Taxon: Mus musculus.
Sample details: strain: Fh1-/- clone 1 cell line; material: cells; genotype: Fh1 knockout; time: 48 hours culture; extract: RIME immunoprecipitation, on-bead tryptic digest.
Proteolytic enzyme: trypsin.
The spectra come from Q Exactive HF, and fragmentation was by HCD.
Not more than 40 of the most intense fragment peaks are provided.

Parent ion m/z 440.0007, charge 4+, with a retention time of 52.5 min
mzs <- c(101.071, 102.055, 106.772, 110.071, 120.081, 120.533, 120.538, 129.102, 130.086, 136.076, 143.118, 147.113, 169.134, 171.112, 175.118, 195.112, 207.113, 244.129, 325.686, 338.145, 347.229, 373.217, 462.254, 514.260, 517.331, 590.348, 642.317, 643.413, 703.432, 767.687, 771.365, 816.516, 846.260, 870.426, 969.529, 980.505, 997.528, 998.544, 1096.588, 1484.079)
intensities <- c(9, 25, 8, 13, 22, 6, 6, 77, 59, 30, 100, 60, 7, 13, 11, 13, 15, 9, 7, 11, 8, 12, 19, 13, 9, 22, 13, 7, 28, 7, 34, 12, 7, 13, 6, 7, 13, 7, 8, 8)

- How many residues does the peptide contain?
  Number of residues: 15.

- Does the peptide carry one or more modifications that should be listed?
  Negative.

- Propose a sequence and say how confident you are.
  AVDRLEQELLKDTVK (99%)

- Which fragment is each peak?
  [(101.071, "imm Q"), (102.055, "imm E"), (129.102, "y_1-H2O"), (130.086, "y_1-NH3"), (143.118, "a_2"), (147.113, "y_1"), (171.112, "b_2"), (244.129, "internal KD"), (347.229, "y_3"), (462.254, "y_4"), (514.260, "internal DRLE"), (590.348, "y_5"), (703.432, "y_6"), (816.516, "y_7")]

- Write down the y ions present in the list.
  y1, y3, y4, y5, y6 and y7.

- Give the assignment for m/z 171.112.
  At m/z 171.112 the ion is b_2, which denotes the first 2 residues (AV), charge 1+.

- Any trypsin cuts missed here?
  Uncut after R4 and K11; total 2.

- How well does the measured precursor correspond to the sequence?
  With a calculated m/z of 440.0005, the error comes to +0.4 ppm.